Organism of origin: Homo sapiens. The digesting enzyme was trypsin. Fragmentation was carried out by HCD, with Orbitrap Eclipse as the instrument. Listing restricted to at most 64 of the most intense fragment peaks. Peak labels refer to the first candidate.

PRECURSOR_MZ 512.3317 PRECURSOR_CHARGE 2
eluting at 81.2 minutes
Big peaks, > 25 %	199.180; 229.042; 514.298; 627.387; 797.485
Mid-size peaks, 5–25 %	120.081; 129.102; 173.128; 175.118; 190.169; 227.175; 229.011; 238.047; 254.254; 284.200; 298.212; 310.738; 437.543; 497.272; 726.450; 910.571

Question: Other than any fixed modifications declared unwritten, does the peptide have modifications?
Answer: No, none to report.

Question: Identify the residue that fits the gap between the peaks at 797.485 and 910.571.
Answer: The gap comes to 113.086. The residue that fits is leucine or isoleucine (L/I), residue mass 113.084.

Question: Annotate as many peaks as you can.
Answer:
y1 175.118
a2 199.180
b2 227.175
b3 298.212
y4-NH3 497.272
y4 514.298
y5 627.387
y6 726.450
y7 797.485
y8 910.571

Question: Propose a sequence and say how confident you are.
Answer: {"ILAVLPLER": 0.99}

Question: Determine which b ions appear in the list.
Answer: b2 and b3.

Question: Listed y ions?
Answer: y1, y4, y5, y6, y7 and y8.